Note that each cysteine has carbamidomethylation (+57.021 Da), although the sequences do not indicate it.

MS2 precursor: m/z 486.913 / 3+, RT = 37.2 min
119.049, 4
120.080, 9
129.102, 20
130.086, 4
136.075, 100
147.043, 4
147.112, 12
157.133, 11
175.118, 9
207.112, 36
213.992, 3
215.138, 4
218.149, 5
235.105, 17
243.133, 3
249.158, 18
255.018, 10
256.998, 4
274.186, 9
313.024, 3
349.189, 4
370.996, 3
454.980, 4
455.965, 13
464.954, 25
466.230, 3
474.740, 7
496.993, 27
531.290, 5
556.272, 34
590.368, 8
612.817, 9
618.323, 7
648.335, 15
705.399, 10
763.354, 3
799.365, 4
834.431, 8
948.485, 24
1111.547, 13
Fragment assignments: 129.10 [y1-H2O], 130.09 [y1-NH3], 136.08 [imm Y], 147.11 [y1], 207.11 [a2], 218.15 [y2], 235.11 [b2], 349.19 [y3], 466.23 [y8-NH3²⁺], 474.74 [y8²⁺], 556.27 [y9²⁺], 590.37 [y5], 612.82 [y10²⁺], 648.34 [y11²⁺], 705.40 [y6], 834.43 [y7], 948.49 [y8], 1111.55 [y9]
Candidates:
* YAIYNEDKLMAK | 0.99
Elemental formula: C66H103N15O20S
Cleavages seen: 10 of 11
Measured neutral mass: 1457.717 Da
Stretches of unproven order: K8-L9

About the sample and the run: The material is from Homo sapiens. Which fragmentation method? HCD.